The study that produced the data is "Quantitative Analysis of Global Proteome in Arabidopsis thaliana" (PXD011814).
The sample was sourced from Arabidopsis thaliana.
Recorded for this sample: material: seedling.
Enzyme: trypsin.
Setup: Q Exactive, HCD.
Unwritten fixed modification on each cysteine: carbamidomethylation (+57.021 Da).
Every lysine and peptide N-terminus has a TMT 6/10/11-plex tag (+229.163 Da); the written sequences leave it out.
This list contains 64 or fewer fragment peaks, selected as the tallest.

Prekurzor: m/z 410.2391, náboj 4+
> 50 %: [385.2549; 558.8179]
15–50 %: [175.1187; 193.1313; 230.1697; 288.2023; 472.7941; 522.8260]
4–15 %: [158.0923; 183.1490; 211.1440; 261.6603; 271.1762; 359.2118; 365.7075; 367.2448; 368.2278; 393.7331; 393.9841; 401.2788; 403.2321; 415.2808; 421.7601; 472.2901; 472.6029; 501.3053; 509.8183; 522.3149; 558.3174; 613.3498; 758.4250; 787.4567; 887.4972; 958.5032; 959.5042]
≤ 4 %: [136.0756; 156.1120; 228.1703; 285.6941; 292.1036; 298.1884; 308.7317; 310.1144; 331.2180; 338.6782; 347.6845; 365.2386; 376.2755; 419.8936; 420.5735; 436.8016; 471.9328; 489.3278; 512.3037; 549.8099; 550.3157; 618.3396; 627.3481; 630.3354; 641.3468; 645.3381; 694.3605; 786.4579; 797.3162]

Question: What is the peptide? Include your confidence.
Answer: {"ELKDGDHPLR": "near certain, 99%"}

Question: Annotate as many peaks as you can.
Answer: {"b6^2": 558.8179, "y3": 385.2549, "y1": 175.1187, "y2": 288.2023, "b4^2": 472.7941, "y3^2": 193.1313, "tag ion": 230.1697, "b1": 359.2118, "y4": 522.3149, "b5^2": 501.3053, "y3-17": 368.2278, "internal PL-28": 183.1490, "y2-17": 271.1762, "y4^2": 261.6603, "b3^2": 415.2808, "y1-17": 158.0923, "internal PL": 211.1440, "y3-18": 367.2448, "a1": 331.2180, "internal KDGD": 645.3381, "b7^2": 627.3481, "b6-18^2 isotope": 550.3157, "y6-18^2": 338.6782, "b7-18^2": 618.3396, "y6^2": 347.6845, "b6-18^2": 549.8099, "y6": 694.3605, "internal GDH": 310.1144}